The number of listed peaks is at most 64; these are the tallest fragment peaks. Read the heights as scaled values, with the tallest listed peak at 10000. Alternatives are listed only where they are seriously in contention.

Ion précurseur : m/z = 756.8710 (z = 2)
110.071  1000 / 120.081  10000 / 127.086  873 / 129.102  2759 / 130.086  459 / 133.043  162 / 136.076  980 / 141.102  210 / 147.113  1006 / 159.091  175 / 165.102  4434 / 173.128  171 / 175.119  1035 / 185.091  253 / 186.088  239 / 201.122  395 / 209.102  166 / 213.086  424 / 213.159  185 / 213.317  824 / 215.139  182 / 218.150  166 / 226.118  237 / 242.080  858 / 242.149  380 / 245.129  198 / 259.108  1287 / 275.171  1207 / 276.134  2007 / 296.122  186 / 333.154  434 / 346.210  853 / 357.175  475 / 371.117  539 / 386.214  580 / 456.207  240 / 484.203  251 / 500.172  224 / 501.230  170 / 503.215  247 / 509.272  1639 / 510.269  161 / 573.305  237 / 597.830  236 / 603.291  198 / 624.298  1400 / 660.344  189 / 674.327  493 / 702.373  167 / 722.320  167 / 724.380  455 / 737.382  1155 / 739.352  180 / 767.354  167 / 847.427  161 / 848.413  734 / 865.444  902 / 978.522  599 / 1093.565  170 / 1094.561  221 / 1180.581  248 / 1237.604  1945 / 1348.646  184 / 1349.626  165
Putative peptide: FQGSDLQIDYAGAK
Certainty: near certain
Modified residues: none
Chemical formula: C67H101N17O23
Matched intensity: 66%
Cleavages seen: 11 of 13
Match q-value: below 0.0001
From protein: RRM domain-containing protein (DPMN_105258, A0A9D4H975)
Organism: Dreissena polymorpha
Neutral mass: 1511.727 Da
Order taken from the database: F1-Q2, S4-D5
Peak labels:
- F immonium, 120.081
- y1-H2O+, 129.102
- y1-NH3+, 130.086
- Y immonium, 136.076
- y1+, 147.113
- QG internal, 186.088
- y2-NH3+, 201.122
- y2+, 218.150
- LQ internal, 242.149
- b2-NH3+, 259.108
- y3+, 275.171
- b2+, 276.134
- b3+, 333.154
- y4+, 346.210
- DLQ internal, 357.175
- y5+, 509.272
- y6+, 624.298
- y13-H2O++, 674.327
- y7+, 737.382
- y8-H2O+, 847.427
- y8-NH3+, 848.413
- y8+, 865.444
- y9+, 978.522
- y11+, 1180.581
- y12+, 1237.604
- y13-NH3+, 1348.646

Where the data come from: The material is from Dreissena polymorpha. Proteins were proteolysed with trypsin. For these measurements the instrument was Q Exactive HF.